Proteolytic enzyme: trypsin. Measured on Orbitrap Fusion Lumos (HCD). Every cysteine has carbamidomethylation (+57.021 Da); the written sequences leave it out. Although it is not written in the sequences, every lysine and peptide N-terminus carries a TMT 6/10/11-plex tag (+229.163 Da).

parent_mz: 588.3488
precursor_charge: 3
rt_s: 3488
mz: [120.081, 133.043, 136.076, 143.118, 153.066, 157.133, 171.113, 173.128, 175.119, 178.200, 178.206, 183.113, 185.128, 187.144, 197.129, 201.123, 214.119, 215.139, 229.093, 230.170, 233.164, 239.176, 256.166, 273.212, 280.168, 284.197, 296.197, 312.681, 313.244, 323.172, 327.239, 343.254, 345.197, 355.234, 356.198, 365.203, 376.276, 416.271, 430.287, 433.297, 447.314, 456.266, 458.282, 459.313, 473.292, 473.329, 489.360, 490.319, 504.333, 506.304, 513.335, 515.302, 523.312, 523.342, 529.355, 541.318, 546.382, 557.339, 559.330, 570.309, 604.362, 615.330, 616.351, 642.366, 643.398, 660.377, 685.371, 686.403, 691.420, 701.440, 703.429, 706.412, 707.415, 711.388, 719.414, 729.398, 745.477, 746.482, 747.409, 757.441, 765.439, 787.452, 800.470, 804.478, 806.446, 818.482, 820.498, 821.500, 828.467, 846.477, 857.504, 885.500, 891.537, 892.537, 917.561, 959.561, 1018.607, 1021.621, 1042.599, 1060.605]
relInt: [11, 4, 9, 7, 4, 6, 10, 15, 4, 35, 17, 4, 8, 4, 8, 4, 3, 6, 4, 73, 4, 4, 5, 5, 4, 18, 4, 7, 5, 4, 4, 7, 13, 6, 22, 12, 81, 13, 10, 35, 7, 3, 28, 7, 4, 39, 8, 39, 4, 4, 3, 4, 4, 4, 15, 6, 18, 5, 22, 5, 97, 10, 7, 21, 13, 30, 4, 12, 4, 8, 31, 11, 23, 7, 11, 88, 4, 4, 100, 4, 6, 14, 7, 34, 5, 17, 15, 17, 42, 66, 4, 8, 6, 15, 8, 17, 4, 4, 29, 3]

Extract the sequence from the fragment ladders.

Precursor record: m/z 588.3488 | charge 3+ | neutral mass 1762.025 Da.

y series, C-terminal residue first, counted from water plus a proton (19.018):
y1 376.276: +357.258 = K(+229.16)
y2 490.319: +114.043 = N
y3 604.362: +114.043 = N
y4 703.429: +99.067 = V
y5 804.478: +101.049 = T
y6 917.561: +113.083 = L/I
Intact peptide (MH+) less the final y ion: 845.47 = a gap that this step does not resolve

Reading from the N-terminal end, the b series starts at a proton (1.007):
b1 345.197: +344.190 = D with the terminal +229.16
b2 458.282: +113.085 = L/I
b3 559.330: +101.048 = T
b4 660.377: +101.047 = T
b5 747.409: +87.032 = S
b6 846.477: +99.068 = V
b7 959.561: +113.084 = L/I
b8 1060.605: +101.044 = T

Answer: the peptide is DITTSVLTVNNK, with calculated mass 1762.024 Da. The ladders do not distinguish L from I.

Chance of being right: 0.99
Peaks accounted for: 376.276 [y1] | 490.319 [y2] | 604.362 [y3] | 703.429 [y4] | 804.478 [y5] | 917.561 [y6] | 345.197 [b1] | 458.282 [b2] | 559.330 [b3] | 660.377 [b4] | 747.409 [b5] | 846.477 [b6] | 959.561 [b7] | 1060.605 [b8] | 473.292 [y2-NH3] | 686.403 [y4-NH3] | 787.452 [y5-NH3] | 541.318 [b3-H2O] | 642.366 [b4-H2O] | 729.398 [b5-H2O] | 828.467 [b6-H2O] | 1042.599 [b8-H2O] | 430.287 [a2] | 719.414 [a5] | 818.482 [a6] | 173.128 [int. TV-CO] | 183.113 [int. TV-H2O] | 187.144 [int. IT-CO] | 197.129 [int. IT-H2O] | 201.123 [int. TV] | 214.119 [int. VN] | 215.139 [int. IT] | 229.093 [int. NN] | 230.170 [intact tag]